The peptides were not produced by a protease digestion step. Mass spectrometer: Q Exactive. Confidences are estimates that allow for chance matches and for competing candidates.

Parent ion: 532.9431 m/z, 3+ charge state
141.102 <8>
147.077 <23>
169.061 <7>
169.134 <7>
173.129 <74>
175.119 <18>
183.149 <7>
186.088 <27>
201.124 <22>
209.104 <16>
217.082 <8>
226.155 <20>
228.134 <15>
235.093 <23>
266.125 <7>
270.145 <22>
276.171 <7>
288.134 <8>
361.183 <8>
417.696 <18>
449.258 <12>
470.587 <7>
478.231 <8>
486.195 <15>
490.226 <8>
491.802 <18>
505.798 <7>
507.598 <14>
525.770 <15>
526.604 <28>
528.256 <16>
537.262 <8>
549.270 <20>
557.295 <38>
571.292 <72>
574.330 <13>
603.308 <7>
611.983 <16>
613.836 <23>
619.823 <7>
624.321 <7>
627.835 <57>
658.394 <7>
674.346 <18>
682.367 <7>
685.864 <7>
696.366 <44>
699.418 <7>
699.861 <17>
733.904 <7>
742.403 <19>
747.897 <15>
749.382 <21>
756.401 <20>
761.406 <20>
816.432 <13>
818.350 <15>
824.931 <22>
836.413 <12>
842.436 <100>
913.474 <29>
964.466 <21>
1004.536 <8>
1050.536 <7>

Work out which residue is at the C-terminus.
Arginine, symbol R.

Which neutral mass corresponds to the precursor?
The m/z less the proton mass (1.00728), all multiplied by 3, is 1595.807 Da.

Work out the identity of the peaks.
y1 = 175.119; y3 = 361.183; y4 = 490.226; y5 = 603.308; y6 = 674.346; y8 = 842.436; y9 = 913.474; y10 = 1050.536; y10(2+) = 525.770; y14(2+) = 749.382; b2 = 228.134

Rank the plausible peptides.
1. VQAFTHAPAALEADR (0.99)

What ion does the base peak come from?
The signal at m/z 842.436 is annotated y8: the last 8 residues (PAALEADR), charge 1+.

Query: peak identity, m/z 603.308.
m/z: 603.308 | Ion: y5 | Description: the last 5 residues (LEADR), charge 1+

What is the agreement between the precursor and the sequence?
The theoretical m/z is 532.9425, which gives an error of +1.2 ppm.

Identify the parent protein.
Activator of 90 kDa heat shock protein ATPase homolog 1 (Ahsa1, Q8BK64, Mus musculus), residues 232 to 246.